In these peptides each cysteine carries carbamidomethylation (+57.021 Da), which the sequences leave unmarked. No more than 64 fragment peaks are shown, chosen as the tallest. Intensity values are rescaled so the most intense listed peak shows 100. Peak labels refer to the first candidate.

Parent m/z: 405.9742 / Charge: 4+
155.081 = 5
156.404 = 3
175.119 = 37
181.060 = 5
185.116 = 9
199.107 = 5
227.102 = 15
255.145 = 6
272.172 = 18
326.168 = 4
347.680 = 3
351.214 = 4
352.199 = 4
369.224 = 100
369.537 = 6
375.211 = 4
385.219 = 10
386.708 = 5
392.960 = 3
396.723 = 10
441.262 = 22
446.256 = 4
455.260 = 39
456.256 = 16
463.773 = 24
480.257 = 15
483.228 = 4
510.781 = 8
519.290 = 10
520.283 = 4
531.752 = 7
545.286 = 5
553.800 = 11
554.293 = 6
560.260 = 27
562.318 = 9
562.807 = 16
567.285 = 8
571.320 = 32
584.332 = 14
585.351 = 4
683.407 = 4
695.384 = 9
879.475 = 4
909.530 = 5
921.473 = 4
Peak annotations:
ion	m/z
y1 +R	175.119
y2 +P	272.172
y3 +P	369.224
y3^2	185.116
b3 +RVE	385.219
b4 +A	456.256
b8^2	455.260
b9^2 +Q	519.290
b10^2 +S	562.807
y2-NH3	255.145
y3-H2O	351.214
y3-NH3	352.199
y4-NH3	480.257
y5-NH3	567.285
b7-H2O^2	396.723
b8-H2O^2	446.256
b9-NH3^2	510.781
b10-H2O^2	553.800
b10-NH3^2	554.293
int(PE-CO)	199.107
int(PE)	227.102
int(PEV)	326.168
Best match: RVEAKPEVQSQPPR
Estimated probability: 0.99
Also possible: n/a
Mods: none
Theoretical neutral mass: 1619.8744 Da
Precursor mass error: -4.1 ppm
Bonds covered: 8 of 13
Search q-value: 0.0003
Neutral mass: 1619.868 Da
Residues whose order the peaks leave open: R1-E3, K5-V8

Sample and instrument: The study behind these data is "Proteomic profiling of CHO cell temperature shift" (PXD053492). The sample originates from Cricetulus griseus. The sample: strain: CHO-K1 (monoclonal antibody producing); material: cells; medium: SFM-II; treatment: temperature shift to 31 °C. The peptides come from proteins digested with trypsin. Acquired on Orbitrap Eclipse with HCD.